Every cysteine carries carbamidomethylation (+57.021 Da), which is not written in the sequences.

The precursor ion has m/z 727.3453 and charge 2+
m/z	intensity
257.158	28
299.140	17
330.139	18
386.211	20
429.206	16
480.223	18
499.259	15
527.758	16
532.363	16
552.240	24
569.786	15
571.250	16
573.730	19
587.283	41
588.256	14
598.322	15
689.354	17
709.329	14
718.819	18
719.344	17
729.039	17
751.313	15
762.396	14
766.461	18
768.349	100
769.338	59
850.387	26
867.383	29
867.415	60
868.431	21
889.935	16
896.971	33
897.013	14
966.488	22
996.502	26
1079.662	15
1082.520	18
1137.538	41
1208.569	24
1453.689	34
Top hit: ASSAGNVVFNNSMR
Reliability: very likely
Mods: none | Molecular formula: C59H96N20O21S | Calculated monoisotopic mass: 1452.6780 Da | Precursor error: -1.3 ppm | Matched intensity: 43% | Cleavages seen: 5 of 13 | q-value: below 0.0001
What each peak is: 299.140 (b4-H2O), 330.139 (int. SAGN), 587.283 (b7), 718.819 (precursor-NH3++), 751.313 (y6-NH3), 768.349 (y6), 850.387 (y7-NH3), 867.415 (y7), 966.488 (y8), 1137.538 (y10), 1208.569 (y11), 1453.689 (precursor)

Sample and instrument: The specimen is from Chryseobacterium nematophagum. Conditions of this sample: material: culture supernatant (secreted proteins); genotype: wild type; time: overnight culture; extract: TCA precipitation. Proteins were subjected to digestion with trypsin. Tandem mass spectra were obtained on timsTOF HT.